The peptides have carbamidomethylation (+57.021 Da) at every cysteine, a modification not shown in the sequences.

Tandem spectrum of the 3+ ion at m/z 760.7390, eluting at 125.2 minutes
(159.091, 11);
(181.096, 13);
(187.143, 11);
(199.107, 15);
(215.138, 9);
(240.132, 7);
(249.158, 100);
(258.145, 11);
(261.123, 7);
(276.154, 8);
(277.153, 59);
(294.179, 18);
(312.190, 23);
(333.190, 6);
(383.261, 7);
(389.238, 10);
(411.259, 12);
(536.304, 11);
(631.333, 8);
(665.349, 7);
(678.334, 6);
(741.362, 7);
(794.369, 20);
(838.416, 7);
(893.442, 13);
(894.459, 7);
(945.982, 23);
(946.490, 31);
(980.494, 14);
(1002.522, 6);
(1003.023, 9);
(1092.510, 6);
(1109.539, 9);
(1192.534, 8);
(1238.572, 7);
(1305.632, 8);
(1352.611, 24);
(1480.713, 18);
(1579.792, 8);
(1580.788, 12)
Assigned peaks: none
Call: unassigned

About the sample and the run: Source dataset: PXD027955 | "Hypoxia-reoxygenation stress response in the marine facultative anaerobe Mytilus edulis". Organism: Mytilus edulis. The sample: material: digestive gland mitochondria; extract: phosphoprotein enrichment; treatment: hypoxia-reoxygenation (10 min anoxia, 15 min reoxygenation). Proteins were cut into peptides with trypsin. The experiment used Q Exactive as its mass spectrometer.